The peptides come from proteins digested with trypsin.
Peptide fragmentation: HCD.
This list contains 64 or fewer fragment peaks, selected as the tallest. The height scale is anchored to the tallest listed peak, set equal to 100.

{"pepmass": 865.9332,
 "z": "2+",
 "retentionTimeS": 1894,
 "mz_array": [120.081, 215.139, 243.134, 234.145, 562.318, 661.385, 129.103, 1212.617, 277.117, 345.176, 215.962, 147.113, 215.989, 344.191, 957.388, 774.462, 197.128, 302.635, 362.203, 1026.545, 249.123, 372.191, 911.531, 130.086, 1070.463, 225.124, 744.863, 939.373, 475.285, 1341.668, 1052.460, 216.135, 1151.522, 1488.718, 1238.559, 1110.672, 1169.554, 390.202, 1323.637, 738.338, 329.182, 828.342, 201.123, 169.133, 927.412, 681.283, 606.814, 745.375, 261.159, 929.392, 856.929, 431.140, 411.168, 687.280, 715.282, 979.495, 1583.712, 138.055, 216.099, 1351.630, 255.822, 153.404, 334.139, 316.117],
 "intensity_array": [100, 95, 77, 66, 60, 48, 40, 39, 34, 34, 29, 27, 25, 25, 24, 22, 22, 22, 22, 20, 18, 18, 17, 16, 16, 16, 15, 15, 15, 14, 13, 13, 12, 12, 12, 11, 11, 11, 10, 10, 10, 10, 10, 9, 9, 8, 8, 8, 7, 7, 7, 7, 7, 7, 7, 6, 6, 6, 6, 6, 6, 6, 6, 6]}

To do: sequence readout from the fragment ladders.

The precursor at m/z 865.9332, charge 2+, has a neutral mass of 1729.852 Da.

y ions in order from the C-terminus, measured from water plus a proton (19.018):
y1 147.113: +128.095 = K
y2 234.145: +87.032 = S
y3 362.203: +128.058 = Q
y4 475.285: +113.082 = L/I
y5 562.318: +87.033 = S
y6 661.385: +99.067 = V
y7 774.462: +113.077 = L/I
y8 911.531: +137.069 = H
y9 1026.545: +115.014 = D
y(n) 1212.617: +186.072 = possibly W, or A + D, or E + G
y(n) 1341.668: +129.051 = E
y(n) 1488.718: +147.050 = F
Step from the final y ion to the whole peptide (MH+): 242.14 = possibly E + L/I, or K + N

Beginning at a proton (1.007), read the b ions from the N-terminus:
b2 243.134: +242.127 = possibly E + L/I, or K + N
b3 390.202: +147.068 = F
b(n) 957.388: +567.186 = a gap, left open
b(n) 1070.463: +113.075 = L/I

These steps get as far as (242.127 Da)FE(186.072 Da)DHLVSLQSK, leaving the gaps open. Mass does not tell L from I, so L stands for either.

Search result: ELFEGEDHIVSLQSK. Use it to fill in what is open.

Gap 242.127 -> EL (242.127)
Gap 186.072 -> GE (186.064)
Peptide mass: 1729.852 Da (calculated).

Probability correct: 0.99
Fragment ions:
F immonium 120.08
y1-H2O 129.10
y1-NH3 130.09
y1 147.11
int. SL 201.12
a2 215.14
int. QS 216.10
y2-H2O 216.14
b2-H2O 225.12
y2 234.15
b2 243.13
int. FE-CO 249.12
int. LF 261.16
int. FE 277.12
int. SLQ 329.18
int. FEG 334.14
y3-H2O 344.19
y3-NH3 345.18
y3 362.20
b3-H2O 372.19
b3 390.20
int. EGED 431.14
y4 475.29
y5 562.32
y11^2 606.81
y6 661.39
y13^2 744.86
y7 774.46
precursor-H2O^2 856.93
y8 911.53
a8 929.39
b8-H2O 939.37
b8 957.39
y9 1026.55
b9-H2O 1052.46
b9 1070.46
b10-H2O 1151.52
b10 1169.55
y11 1212.62
b11-H2O 1238.56
y12-H2O 1323.64
y12 1341.67
b12-H2O 1351.63
y13 1488.72